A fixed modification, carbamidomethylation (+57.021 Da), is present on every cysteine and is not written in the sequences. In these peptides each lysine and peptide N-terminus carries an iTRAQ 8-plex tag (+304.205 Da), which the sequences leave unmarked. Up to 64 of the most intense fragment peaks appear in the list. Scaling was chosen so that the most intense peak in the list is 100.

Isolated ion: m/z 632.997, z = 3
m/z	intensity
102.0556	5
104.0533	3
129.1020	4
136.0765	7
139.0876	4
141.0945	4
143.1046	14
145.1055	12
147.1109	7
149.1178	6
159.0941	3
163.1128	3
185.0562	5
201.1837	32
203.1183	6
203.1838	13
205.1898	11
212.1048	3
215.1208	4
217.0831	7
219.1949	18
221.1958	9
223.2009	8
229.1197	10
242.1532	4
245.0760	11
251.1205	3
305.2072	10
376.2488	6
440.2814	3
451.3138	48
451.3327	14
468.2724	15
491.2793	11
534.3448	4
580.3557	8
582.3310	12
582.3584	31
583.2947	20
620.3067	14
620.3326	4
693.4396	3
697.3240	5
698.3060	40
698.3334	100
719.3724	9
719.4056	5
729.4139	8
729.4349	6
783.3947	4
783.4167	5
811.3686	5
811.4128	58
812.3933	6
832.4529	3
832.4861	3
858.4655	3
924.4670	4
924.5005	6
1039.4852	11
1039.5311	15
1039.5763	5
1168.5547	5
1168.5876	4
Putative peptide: YDDLIDEFMK 0.99
Formula: C72[13C]14H133N17[15N]2O26S; Calculated monoisotopic mass: 1895.9800 Da; Matched intensity: 49%; Cleavages seen: 9 of 9; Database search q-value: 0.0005; Organism: Felis catus; Residues the ladder does not order: none
Identified fragments: y1 = 451.3138, y2 = 582.3584, y3 = 729.4349, y4 = 858.4655, b1 = 468.2724, b2 = 583.2947, b3 = 698.3334, b4 = 811.4128, b5 = 924.5005, b6 = 1039.5311, b7 = 1168.5547, a1 = 440.2814, a4 = 783.4167, int. DE-CO = 217.0831, int. DL = 229.1197, int. DE = 245.0760, E immonium = 102.0556, M immonium = 104.0533, Y immonium = 136.0765

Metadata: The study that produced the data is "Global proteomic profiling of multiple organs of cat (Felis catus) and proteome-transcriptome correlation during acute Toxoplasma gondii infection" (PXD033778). Taxonomy: Felis catus. Sample details: time: 7 days post-infection. Digestion was done with trypsin. Analysis was carried out on TripleTOF 5600.